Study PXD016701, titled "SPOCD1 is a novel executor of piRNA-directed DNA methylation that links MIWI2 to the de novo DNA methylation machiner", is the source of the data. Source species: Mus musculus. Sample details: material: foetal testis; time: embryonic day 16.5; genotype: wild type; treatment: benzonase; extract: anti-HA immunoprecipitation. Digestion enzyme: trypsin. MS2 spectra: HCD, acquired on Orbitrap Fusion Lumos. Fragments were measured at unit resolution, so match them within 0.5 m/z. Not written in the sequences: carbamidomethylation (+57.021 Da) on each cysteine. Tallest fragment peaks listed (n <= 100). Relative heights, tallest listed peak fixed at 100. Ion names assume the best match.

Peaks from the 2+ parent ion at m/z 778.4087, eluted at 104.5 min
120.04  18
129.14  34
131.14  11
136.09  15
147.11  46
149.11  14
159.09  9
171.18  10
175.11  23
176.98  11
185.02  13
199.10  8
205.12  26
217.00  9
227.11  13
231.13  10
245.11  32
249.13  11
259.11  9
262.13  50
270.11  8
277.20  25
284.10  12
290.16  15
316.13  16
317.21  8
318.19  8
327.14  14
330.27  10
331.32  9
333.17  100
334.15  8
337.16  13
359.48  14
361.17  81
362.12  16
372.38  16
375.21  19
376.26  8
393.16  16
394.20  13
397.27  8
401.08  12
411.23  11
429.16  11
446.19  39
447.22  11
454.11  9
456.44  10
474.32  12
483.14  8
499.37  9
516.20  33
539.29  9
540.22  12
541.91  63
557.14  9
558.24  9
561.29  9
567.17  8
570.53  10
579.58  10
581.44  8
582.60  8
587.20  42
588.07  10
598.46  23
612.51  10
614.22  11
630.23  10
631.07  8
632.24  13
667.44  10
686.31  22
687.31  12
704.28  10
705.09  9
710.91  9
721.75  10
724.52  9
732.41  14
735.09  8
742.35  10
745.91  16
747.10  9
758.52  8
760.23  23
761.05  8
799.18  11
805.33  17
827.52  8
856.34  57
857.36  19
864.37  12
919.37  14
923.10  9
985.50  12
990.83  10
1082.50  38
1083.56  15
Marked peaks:
| m/z | ion |
|---|---|
| 120.04 | imm(F) |
| 175.11 | y1 |
| 176.98 | a2 |
| 205.12 | b2 |
| 262.13 | b3 |
| 290.16 | y2 |
| 333.17 | a4 |
| 361.17 | b4 |
| 362.12 | b4 isotope |
| 474.32 | b5 |
| 516.20 | y4 |
| 541.91 | y10^2+ |
| 587.20 | y5 |
| 588.07 | y5 isotope |
| 598.46 | y11^2+ |
| 686.31 | y6 |
| 687.31 | y6 isotope |
| 856.34 | y8 |
| 857.36 | y8 isotope |
| 985.50 | y9 |
| 1082.50 | y10 |
| 1083.56 | y10 isotope |
Likeliest peptide: GFGVIPEGLVAPEDR
Est. probability: 99%
Could also be: n/a
Modified residues: none; Formula: C70H110N18O22; Monoisotopic mass: 1554.8042 Da; Precursor error: -0.9 ppm; Share of listed intensity explained: 42%; Bonds covered: 11 of 14; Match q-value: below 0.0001; Protein match: EMILIN-3 (Emilin3, P59900); Location: 218-232; Species: Mus musculus; Neutral mass: 1554.803 Da